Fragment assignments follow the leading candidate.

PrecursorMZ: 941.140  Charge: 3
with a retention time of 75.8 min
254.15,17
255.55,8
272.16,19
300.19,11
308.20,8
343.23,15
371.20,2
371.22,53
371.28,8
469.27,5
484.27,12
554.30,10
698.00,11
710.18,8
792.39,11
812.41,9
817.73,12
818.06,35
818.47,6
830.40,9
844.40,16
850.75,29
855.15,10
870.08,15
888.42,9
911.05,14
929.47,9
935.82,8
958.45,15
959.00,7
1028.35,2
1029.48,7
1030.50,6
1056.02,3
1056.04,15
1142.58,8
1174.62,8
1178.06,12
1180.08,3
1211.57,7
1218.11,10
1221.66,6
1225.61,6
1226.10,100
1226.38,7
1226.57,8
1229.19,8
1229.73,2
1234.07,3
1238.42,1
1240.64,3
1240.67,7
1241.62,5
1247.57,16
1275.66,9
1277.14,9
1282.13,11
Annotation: 830.40: y7, 958.45: y9 +AG, 1029.48: y10 +A, 1142.58: y11 +L, 1241.62: y12 +V, 1275.66: y24²⁺, 850.75: y24³⁺, 272.16: b3 +ATV, 371.22: b4 +V, 1226.10: b24²⁺, 254.15: b3-H2O, 1221.66: b12-H2O, 959.00: b19-H2O²⁺, 343.23: a4, 300.19: int TVV
Hits:
1. ATVVPEDVSEVIFGHVLAAGC[+57.0215]GQNPVR | fairly confident
Modifications: carbamidomethylation on C21
Calculated monoisotopic mass: 2820.4229 Da
Measured neutral mass: 2820.398 Da
Order taken from the database: A1-V3, P5-H15, A19-G20, C21-N24, P25-R27

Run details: The sample: organism: Macaca fascicularis; material: sperm. Digest: trypsin. Note that the instrument was timsTOF Pro.